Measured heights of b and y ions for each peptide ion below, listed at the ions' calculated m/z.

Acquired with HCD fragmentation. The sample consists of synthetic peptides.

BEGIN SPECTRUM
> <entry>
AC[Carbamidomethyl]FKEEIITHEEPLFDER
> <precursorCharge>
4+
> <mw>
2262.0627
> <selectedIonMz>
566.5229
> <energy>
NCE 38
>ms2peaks
MZ:175.119 | abundance:249 | label:y1
MZ:232.075 | abundance:201 | label:b2
MZ:283.632 | abundance:27 | label:y4++
MZ:304.162 | abundance:999 | label:y2
MZ:379.143 | abundance:52 | label:b3
MZ:388.701 | abundance:11 | label:y6++
MZ:419.188 | abundance:288 | label:y3
MZ:546.773 | abundance:7 | label:b9++
MZ:566.257 | abundance:477 | label:y4
MZ:586.273 | abundance:54 | label:y9++
MZ:586.284 | abundance:54 | label:y14+++
MZ:615.303 | abundance:66 | label:b10++
MZ:636.281 | abundance:40 | label:b5
MZ:636.796 | abundance:24 | label:y10++
MZ:679.341 | abundance:79 | label:y5
MZ:679.824 | abundance:118 | label:b11++
MZ:693.338 | abundance:10 | label:y11++
MZ:731.349 | abundance:11 | label:y17+++
MZ:744.345 | abundance:132 | label:b12++
MZ:765.324 | abundance:102 | label:b6
MZ:776.394 | abundance:219 | label:y6
MZ:792.872 | abundance:19 | label:b13++
MZ:878.408 | abundance:70 | label:b7
MZ:878.923 | abundance:7 | label:y14++
MZ:905.436 | abundance:69 | label:y7
MZ:980.461 | abundance:11 | label:b16++
MZ:991.492 | abundance:41 | label:b8
MZ:1034.479 | abundance:89 | label:y8
MZ:1092.539 | abundance:55 | label:b9
MZ:1171.538 | abundance:30 | label:y9
MZ:1272.585 | abundance:29 | label:y10
END SPECTRUM

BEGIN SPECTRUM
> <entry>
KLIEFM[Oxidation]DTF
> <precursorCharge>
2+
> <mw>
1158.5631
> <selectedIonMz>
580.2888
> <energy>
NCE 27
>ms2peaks
MZ:166.086 | abundance:999 | label:y1
MZ:242.186 | abundance:122 | label:b2
MZ:267.134 | abundance:260 | label:y2
MZ:316.194 | abundance:10 | label:b5++
MZ:355.270 | abundance:554 | label:b3
MZ:382.161 | abundance:31 | label:y3
MZ:389.712 | abundance:99 | label:b6++
MZ:447.225 | abundance:56 | label:b7++
MZ:484.313 | abundance:330 | label:b4
MZ:497.749 | abundance:591 | label:b8++
MZ:529.196 | abundance:96 | label:y4
MZ:631.381 | abundance:369 | label:b5
MZ:676.265 | abundance:114 | label:y5
MZ:778.417 | abundance:353 | label:b6
MZ:805.307 | abundance:35 | label:y6
MZ:893.444 | abundance:611 | label:b7
MZ:918.391 | abundance:25 | label:y7
MZ:994.491 | abundance:745 | label:b8
END SPECTRUM

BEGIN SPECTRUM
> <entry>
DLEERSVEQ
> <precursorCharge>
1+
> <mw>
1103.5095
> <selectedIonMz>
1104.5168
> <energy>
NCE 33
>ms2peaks
MZ:147.076 | abundance:62 | label:y1
MZ:229.118 | abundance:122 | label:b2
MZ:358.161 | abundance:166 | label:b3
MZ:487.203 | abundance:104 | label:b4
MZ:618.321 | abundance:356 | label:y5
MZ:643.305 | abundance:282 | label:b5
MZ:730.337 | abundance:125 | label:b6
MZ:747.363 | abundance:741 | label:y6
MZ:829.405 | abundance:69 | label:b7
MZ:876.406 | abundance:46 | label:y7
MZ:958.448 | abundance:644 | label:b8
MZ:989.490 | abundance:999 | label:y8
END SPECTRUM

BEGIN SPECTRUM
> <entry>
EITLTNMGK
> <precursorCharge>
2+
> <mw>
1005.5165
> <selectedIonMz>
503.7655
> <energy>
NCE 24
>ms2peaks
MZ:147.113 | abundance:104 | label:y1
MZ:204.134 | abundance:95 | label:y2
MZ:243.134 | abundance:220 | label:b2
MZ:332.178 | abundance:27 | label:y6++
MZ:335.175 | abundance:52 | label:y3
MZ:344.182 | abundance:23 | label:b3
MZ:382.702 | abundance:217 | label:y7++
MZ:449.218 | abundance:236 | label:y4
MZ:550.265 | abundance:933 | label:y5
MZ:663.349 | abundance:405 | label:y6
MZ:764.397 | abundance:999 | label:y7
END SPECTRUM

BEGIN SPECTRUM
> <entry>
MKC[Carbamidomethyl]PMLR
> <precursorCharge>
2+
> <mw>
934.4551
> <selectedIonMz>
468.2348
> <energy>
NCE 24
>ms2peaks
MZ:175.119 | abundance:109 | label:y1
MZ:260.143 | abundance:237 | label:b2
MZ:288.203 | abundance:11 | label:y2
MZ:338.667 | abundance:61 | label:y5++
MZ:402.715 | abundance:201 | label:y6++
MZ:420.173 | abundance:267 | label:b3
MZ:516.296 | abundance:552 | label:y4
MZ:676.327 | abundance:999 | label:y5
MZ:761.351 | abundance:14 | label:b6
MZ:804.422 | abundance:91 | label:y6
END SPECTRUM

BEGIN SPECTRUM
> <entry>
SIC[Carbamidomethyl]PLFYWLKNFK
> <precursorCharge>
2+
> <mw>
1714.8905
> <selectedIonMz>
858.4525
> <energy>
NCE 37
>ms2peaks
MZ:147.113 | abundance:407 | label:y1
MZ:201.123 | abundance:999 | label:b2
MZ:294.181 | abundance:359 | label:y2
MZ:361.154 | abundance:588 | label:b3
MZ:408.224 | abundance:830 | label:y3
MZ:536.319 | abundance:771 | label:y4
MZ:649.403 | abundance:555 | label:y5
MZ:835.482 | abundance:566 | label:y6
MZ:998.546 | abundance:460 | label:y7
MZ:1145.614 | abundance:596 | label:y8
MZ:1355.751 | abundance:280 | label:y10
END SPECTRUM

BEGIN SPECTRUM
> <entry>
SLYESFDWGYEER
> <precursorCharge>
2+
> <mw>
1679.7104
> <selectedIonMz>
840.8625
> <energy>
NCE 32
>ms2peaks
MZ:175.119 | abundance:151 | label:y1
MZ:201.123 | abundance:389 | label:b2
MZ:304.162 | abundance:211 | label:y2
MZ:364.187 | abundance:209 | label:b3
MZ:433.204 | abundance:145 | label:y3
MZ:493.229 | abundance:72 | label:b4
MZ:580.261 | abundance:34 | label:b5
MZ:596.267 | abundance:128 | label:y4
MZ:653.289 | abundance:633 | label:y5
MZ:727.330 | abundance:4 | label:b6
MZ:839.368 | abundance:989 | label:y6
MZ:842.357 | abundance:18 | label:b7
MZ:954.395 | abundance:608 | label:y7
MZ:1028.436 | abundance:5 | label:b8
MZ:1085.457 | abundance:5 | label:b9
MZ:1101.464 | abundance:470 | label:y8
MZ:1188.496 | abundance:999 | label:y9
MZ:1317.538 | abundance:481 | label:y10
MZ:1480.602 | abundance:223 | label:y11
END SPECTRUM

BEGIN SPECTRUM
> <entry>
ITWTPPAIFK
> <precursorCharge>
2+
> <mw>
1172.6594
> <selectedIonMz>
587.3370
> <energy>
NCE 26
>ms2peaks
MZ:147.113 | abundance:14 | label:y1
MZ:215.139 | abundance:224 | label:b2
MZ:294.181 | abundance:34 | label:y2
MZ:336.708 | abundance:98 | label:y6++
MZ:387.231 | abundance:8 | label:y7++
MZ:401.218 | abundance:28 | label:b3
MZ:407.265 | abundance:7 | label:y3
MZ:478.302 | abundance:5 | label:y4
MZ:480.271 | abundance:99 | label:y8++
MZ:502.266 | abundance:68 | label:b4
MZ:530.795 | abundance:32 | label:y9++
MZ:575.355 | abundance:43 | label:y5
MZ:672.408 | abundance:999 | label:y6
MZ:767.409 | abundance:5 | label:b7
MZ:773.456 | abundance:456 | label:y7
MZ:880.493 | abundance:6 | label:b8
MZ:959.535 | abundance:499 | label:y8
MZ:1060.583 | abundance:96 | label:y9
END SPECTRUM

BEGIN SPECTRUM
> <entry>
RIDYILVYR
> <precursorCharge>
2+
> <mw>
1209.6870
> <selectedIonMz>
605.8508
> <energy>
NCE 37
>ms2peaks
MZ:175.119 | abundance:999 | label:y1
MZ:270.192 | abundance:69 | label:b2
MZ:331.187 | abundance:16 | label:b5++
MZ:338.182 | abundance:131 | label:y2
MZ:385.219 | abundance:828 | label:b3
MZ:387.729 | abundance:15 | label:b6++
MZ:437.251 | abundance:87 | label:y3
MZ:548.283 | abundance:245 | label:b4
MZ:550.335 | abundance:135 | label:y4
MZ:661.367 | abundance:411 | label:b5
MZ:663.419 | abundance:105 | label:y5
MZ:774.451 | abundance:527 | label:b6
MZ:826.482 | abundance:618 | label:y6
MZ:873.519 | abundance:287 | label:b7
MZ:941.509 | abundance:283 | label:y7
MZ:1036.583 | abundance:86 | label:b8
MZ:1054.593 | abundance:223 | label:y8
END SPECTRUM

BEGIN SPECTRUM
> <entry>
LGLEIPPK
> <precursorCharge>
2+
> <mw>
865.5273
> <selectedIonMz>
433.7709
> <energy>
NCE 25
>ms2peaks
MZ:147.113 | abundance:40 | label:y1
MZ:171.113 | abundance:225 | label:b2
MZ:244.166 | abundance:111 | label:y2
MZ:284.197 | abundance:85 | label:b3
MZ:341.218 | abundance:909 | label:y3
MZ:348.718 | abundance:146 | label:y6++
MZ:413.239 | abundance:187 | label:b4
MZ:454.302 | abundance:235 | label:y4
MZ:526.324 | abundance:65 | label:b5
MZ:583.345 | abundance:263 | label:y5
MZ:623.376 | abundance:24 | label:b6
MZ:696.429 | abundance:348 | label:y6
MZ:720.429 | abundance:19 | label:b7
MZ:753.451 | abundance:999 | label:y7
END SPECTRUM

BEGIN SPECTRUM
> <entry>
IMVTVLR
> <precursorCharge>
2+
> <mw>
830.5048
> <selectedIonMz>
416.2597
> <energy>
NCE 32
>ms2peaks
MZ:175.119 | abundance:149 | label:y1
MZ:245.132 | abundance:161 | label:b2
MZ:288.203 | abundance:38 | label:y2
MZ:344.200 | abundance:3 | label:b3
MZ:359.718 | abundance:2 | label:y6++
MZ:387.271 | abundance:65 | label:y3
MZ:488.319 | abundance:365 | label:y4
MZ:587.388 | abundance:999 | label:y5
MZ:718.428 | abundance:426 | label:y6
END SPECTRUM

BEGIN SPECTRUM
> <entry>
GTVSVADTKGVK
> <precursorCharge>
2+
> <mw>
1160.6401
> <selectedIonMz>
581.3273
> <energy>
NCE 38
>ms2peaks
MZ:147.113 | abundance:131 | label:y1
MZ:159.076 | abundance:288 | label:b2
MZ:246.181 | abundance:25 | label:y2
MZ:258.145 | abundance:94 | label:b3
MZ:303.203 | abundance:286 | label:y3
MZ:324.190 | abundance:6 | label:y6++
MZ:345.177 | abundance:155 | label:b4
MZ:359.708 | abundance:48 | label:y7++
MZ:409.243 | abundance:36 | label:y8++
MZ:431.298 | abundance:216 | label:y4
MZ:452.759 | abundance:58 | label:y9++
MZ:502.293 | abundance:19 | label:y10++
MZ:515.282 | abundance:29 | label:b6
MZ:532.345 | abundance:492 | label:y5
MZ:647.372 | abundance:297 | label:y6
MZ:718.409 | abundance:999 | label:y7
MZ:817.478 | abundance:361 | label:y8
MZ:904.510 | abundance:808 | label:y9
MZ:916.473 | abundance:25 | label:b10
MZ:1003.578 | abundance:98 | label:y10
END SPECTRUM